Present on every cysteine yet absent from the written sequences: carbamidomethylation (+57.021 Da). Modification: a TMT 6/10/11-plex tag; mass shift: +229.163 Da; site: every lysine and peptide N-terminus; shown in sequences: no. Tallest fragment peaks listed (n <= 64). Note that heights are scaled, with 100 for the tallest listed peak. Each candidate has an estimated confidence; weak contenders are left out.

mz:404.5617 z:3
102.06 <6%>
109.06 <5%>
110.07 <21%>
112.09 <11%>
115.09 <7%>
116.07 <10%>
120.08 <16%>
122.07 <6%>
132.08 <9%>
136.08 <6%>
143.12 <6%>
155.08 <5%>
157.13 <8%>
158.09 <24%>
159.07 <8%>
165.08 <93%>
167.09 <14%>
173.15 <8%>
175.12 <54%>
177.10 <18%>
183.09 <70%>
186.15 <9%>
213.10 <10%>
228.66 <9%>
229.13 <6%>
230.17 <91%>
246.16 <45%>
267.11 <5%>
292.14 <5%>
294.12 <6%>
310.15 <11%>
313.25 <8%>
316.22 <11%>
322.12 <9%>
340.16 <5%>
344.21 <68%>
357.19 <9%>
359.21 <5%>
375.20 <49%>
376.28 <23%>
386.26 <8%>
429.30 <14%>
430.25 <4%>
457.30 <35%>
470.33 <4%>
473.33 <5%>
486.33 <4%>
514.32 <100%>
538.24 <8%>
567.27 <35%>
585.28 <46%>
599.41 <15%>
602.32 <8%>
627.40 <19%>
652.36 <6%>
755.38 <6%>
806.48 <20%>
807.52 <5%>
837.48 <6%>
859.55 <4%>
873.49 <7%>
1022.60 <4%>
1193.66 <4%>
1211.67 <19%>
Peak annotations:
y1 +R	175.12
y2 +A	246.16
y7	755.38
b2 +GG	344.21
b3 +L	457.30
b4 +G	514.32
y1-NH3	158.09
y2-NH3	229.13
a2	316.22
a3	429.30
a4	486.33
p	1211.67
immonium H	110.07
immonium R-NH3	112.09
whole tag	230.17
Top hit: GGLGH[+15.9949]DALAR
Match confidence: possible

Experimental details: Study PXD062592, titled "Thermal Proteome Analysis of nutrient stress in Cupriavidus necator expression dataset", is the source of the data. Taxon: Cupriavidus necator H16. Conditions of this sample: strain: H16; material: cells. Digestion: trypsin. Measured on Q Exactive. These are deconvoluted peaks, so an ion of higher charge, the precursor included, can appear at its 1+ m/z.